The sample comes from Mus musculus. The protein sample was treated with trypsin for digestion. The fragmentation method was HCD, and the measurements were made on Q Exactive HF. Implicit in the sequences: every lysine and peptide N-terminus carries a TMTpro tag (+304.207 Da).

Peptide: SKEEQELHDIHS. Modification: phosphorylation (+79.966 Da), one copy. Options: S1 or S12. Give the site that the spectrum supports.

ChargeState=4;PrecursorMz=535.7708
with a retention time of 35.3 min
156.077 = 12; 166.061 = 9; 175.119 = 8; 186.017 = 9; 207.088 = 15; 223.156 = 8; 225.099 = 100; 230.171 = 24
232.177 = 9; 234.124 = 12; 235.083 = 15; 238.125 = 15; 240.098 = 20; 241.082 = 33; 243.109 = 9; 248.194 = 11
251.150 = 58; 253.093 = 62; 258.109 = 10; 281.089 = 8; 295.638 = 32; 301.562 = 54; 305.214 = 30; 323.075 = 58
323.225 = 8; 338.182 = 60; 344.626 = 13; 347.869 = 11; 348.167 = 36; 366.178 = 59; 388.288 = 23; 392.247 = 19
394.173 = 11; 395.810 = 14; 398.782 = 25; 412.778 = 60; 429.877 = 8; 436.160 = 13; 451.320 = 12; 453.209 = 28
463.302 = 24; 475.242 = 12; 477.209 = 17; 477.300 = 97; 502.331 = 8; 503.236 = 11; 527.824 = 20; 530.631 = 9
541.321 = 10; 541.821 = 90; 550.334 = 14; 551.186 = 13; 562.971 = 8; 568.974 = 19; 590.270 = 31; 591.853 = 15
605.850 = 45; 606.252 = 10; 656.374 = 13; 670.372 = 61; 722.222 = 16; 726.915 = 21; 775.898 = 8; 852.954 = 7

The ions b3++ at 477.300, b4++ at 541.821 and b6++ at 670.372 fit S12 and not S1. The modification is located at S12, i.e. SKEEQELHDIHS[+79.9663].

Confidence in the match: 99%
Fragment matches:
mz,ion
186.02,y1+
323.08,y2+
436.16,y3+
551.19,y4+
344.63,y5++
392.25,b1+
412.78,b2++
477.30,b3++
541.82,b4++
605.85,b5++
670.37,b6++
726.92,b7++
530.63,b8+++
852.95,b9++
568.97,b9+++
225.10,y2-H3PO4+
338.18,y3-H3PO4+
453.21,y4-H3PO4+
590.27,y5-H3PO4+
295.64,y5-H3PO4++
223.16,int(LH-CO)
240.10,int(EQ-H2O)
251.15,int(LH)
253.09,int(HD)
258.11,int(EQ)
366.18,int(LHD)
503.24,int(HDIH)
305.21,cleaved tag